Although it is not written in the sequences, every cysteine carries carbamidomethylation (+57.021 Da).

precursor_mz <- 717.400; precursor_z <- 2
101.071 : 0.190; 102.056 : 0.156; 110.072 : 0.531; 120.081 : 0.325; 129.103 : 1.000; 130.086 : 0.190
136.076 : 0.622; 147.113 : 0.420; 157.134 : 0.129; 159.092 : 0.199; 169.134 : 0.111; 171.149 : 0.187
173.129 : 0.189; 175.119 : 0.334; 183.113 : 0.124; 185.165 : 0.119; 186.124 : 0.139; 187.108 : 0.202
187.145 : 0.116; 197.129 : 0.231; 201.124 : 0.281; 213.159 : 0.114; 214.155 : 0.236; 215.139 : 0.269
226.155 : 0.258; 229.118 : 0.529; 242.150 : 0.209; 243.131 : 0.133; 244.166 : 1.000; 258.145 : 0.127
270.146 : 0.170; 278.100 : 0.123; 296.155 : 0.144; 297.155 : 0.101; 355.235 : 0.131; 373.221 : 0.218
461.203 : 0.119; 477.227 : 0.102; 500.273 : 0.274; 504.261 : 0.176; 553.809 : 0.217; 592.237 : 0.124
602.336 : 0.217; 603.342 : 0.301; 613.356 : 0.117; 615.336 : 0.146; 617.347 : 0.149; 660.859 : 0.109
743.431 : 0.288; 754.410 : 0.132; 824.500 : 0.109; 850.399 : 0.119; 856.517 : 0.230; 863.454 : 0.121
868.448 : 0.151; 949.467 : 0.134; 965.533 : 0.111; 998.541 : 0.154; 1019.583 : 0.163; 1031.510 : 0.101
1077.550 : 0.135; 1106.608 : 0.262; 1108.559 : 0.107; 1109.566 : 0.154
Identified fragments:
ion	m/z
imm. E	102.056
y1-H2O	129.103
y1-NH3	130.086
imm. Y	136.076
y1	147.113
a2	201.124
y2-H2O	226.155
b2	229.118
y2	244.166
int. IKEE	500.273
y9^2+	553.809
y10^2+	603.342
y5	615.336
y11^2+	660.859
y6	743.431
y7	856.517
y8	1019.583
b9	1077.550
y9	1106.608
Candidate peptides:
  LDVSYIKEELPK, 99%
Bond coverage: 10 of 11; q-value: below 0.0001; Observed mass: 1432.785 Da; Residues whose order the peaks leave open: none

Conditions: The sample was prepared from Mus musculus. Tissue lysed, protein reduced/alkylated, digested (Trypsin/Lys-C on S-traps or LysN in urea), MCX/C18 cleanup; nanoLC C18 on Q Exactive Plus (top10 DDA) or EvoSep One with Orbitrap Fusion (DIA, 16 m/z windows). Conditions of this sample: genotype: wild type. Protease for the digest: trypsin. The peptide ions were fragmented by HCD.